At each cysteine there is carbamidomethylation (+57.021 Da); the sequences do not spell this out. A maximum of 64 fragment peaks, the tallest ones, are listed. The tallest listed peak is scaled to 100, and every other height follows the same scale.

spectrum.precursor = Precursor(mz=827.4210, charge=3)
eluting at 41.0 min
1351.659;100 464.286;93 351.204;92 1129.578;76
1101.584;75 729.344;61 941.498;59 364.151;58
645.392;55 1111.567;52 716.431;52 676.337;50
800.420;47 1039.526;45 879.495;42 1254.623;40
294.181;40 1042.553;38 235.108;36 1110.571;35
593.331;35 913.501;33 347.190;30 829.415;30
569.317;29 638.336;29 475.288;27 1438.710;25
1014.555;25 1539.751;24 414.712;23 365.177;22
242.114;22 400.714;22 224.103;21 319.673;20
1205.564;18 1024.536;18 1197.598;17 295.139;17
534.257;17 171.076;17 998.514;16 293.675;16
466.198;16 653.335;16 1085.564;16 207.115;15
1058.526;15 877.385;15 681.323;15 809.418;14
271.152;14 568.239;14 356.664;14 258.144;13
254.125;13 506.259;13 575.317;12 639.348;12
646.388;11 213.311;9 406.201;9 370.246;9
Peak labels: no ion series assigned
Putative peptide: none found

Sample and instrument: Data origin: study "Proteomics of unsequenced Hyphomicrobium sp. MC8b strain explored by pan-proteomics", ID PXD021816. Biological source: Hyphomicrobium sp. MC8b. Differential label-free shotgun proteomics of the unsequenced dichloromethane-degrading bacterium Hyphomicrobium sp. MC8b grown with dichloromethane or methanol as sole carbon source (five biological replicates each in the study), searched against a pan-proteome database of 13 Hyphomicrobium genomes. The aim was to identify proteins needed for dichloromethane degradation, notably the DcmA dehalogenase. Recorded for this sample: strain: MC8b; material: cells; medium: mineral minimal medium; time: exponential phase; genome: PRJEB40967. The protease here was trypsin. Measured on Q Exactive HF.